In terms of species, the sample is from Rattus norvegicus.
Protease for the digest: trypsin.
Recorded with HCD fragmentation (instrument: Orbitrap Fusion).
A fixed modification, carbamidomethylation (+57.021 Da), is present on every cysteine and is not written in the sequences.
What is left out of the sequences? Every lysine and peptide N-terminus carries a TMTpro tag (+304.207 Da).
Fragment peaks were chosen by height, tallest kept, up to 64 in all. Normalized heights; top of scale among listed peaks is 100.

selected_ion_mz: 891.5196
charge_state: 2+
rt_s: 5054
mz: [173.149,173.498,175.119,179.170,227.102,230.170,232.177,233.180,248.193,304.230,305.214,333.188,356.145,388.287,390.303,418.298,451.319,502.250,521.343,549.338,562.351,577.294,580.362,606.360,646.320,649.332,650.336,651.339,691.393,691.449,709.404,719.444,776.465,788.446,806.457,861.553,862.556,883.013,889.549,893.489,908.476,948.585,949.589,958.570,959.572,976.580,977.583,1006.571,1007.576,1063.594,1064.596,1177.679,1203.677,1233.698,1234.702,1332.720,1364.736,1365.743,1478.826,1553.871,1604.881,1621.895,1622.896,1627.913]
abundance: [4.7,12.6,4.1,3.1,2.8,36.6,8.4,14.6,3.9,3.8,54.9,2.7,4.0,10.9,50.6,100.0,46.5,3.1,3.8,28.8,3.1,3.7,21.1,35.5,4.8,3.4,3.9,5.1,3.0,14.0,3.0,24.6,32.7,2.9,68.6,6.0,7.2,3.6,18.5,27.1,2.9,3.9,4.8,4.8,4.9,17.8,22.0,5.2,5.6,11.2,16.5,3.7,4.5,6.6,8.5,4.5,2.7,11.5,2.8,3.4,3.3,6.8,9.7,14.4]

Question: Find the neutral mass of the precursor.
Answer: Multiplying (m/z − 1.00728) by 2 gives a neutral mass of 1781.025 Da.

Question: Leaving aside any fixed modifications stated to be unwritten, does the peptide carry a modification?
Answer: No, none to report.

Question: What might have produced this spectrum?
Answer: IMGLGLSPEEK (confident)

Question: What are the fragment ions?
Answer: 418.298 -> b1, 806.457 -> y4, 305.214 -> tag ion, 390.303 -> a1, 451.319 -> y1, 606.360 -> b3, 776.465 -> b5, 549.338 -> b2, 893.489 -> y5, 719.444 -> b4, 580.362 -> y2, 889.549 -> b6, 976.580 -> b7, 691.449 -> a4, 1063.594 -> y7, 1234.702 -> y9 13C, 1233.698 -> y9, 861.553 -> a6, 1007.576 -> y6 13C, 1006.571 -> y6, 959.572 -> b7-18 13C, 958.570 -> b7-18, 356.145 -> internal PEE, 948.585 -> a7, 521.343 -> a2, 883.013 -> precursor-17(2+), 562.351 -> y2-18, 709.404 -> y3, 691.393 -> y3-18, 788.446 -> y4-18, 227.102 -> internal PE, 1364.736 -> y10

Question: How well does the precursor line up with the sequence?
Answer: m/z calculated: 891.5200. Resulting error: -0.4 ppm.